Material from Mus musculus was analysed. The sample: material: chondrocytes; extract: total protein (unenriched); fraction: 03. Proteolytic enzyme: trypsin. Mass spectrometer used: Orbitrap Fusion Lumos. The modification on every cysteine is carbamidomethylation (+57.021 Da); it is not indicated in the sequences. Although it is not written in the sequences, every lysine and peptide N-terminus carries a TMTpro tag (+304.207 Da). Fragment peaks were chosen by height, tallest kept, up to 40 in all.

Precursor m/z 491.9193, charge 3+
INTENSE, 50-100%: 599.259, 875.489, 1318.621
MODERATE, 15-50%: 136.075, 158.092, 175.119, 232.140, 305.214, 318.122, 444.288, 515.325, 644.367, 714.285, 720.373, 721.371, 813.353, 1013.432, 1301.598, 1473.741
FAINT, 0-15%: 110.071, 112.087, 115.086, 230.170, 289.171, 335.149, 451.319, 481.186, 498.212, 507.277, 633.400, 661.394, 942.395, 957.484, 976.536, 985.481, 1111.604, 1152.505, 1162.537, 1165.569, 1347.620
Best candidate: RAEVDTYCR
Confidence: 99%
Runners-up: -
Modified residues: only the fixed ones
Chemical formula: C55[13C]7H101N17[15N]2O20S
Calculated monoisotopic mass: 1472.7367 Da
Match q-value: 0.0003
Species: Mus musculus
Neutral mass: 1472.736 Da
Order not fixed by the main ion series: none
Explained peaks: 112.087 -> imm. R-NH3 | 136.075 -> imm. Y | 158.092 -> y1-NH3+ | 175.119 -> y1+ | 305.214 -> intact tag | 318.122 -> y2-NH3+ | 335.149 -> y2+ | 481.186 -> y3-NH3+ | 498.212 -> y3+ | 515.325 -> b2-NH3+ | 599.259 -> y4+ | 633.400 -> a3+ | 644.367 -> b3-NH3+ | 661.394 -> b3+ | 714.285 -> y5+ | 813.353 -> y6+ | 875.489 -> b5+ | 942.395 -> y7+ | 976.536 -> b6+ | 1013.432 -> y8+ | 1473.741 -> precursor+